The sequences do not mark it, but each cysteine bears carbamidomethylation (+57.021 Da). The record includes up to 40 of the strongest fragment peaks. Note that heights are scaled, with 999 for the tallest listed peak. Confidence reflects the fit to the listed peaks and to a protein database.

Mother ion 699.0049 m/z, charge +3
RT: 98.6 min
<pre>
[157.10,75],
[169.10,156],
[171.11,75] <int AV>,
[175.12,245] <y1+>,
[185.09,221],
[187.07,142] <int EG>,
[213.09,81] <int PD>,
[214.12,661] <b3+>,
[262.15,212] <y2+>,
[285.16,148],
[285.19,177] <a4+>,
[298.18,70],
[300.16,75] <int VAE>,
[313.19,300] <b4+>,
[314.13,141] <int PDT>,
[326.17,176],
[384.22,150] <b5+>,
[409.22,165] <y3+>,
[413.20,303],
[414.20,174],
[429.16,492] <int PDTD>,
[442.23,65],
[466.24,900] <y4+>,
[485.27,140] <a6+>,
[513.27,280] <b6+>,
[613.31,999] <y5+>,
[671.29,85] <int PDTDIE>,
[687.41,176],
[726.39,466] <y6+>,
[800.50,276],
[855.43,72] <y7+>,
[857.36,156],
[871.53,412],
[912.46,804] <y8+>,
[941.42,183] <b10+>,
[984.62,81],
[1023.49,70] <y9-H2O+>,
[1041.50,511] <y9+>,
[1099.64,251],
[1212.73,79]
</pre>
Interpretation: AAAVAEPDTDIEGELFGFSR
P(correct): 0.99
Alternatives: nothing close
Mods: none | Formula: C92H139N23O33 | Monoisotopic mass: 2093.9906 Da | Precursor error: +1.1 ppm | Bond coverage: 14 of 19 | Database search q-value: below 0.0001 | Neutral mass: 2093.993 Da | Order not shown by the fragments: P7-D10
Probably mixed in: SPLDIALAQTVLR/2 at m/z 698.91, with b2+ 185.09, b3+ 298.18, b4+ 413.20, y6+ 687.41, y7+ 800.50, y9+ 984.62, y11+ 1212.73

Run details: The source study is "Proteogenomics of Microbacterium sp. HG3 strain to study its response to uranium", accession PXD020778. Sample organism: Microbacterium sp. The sample was digested using trypsin. Measured on Q Exactive HF.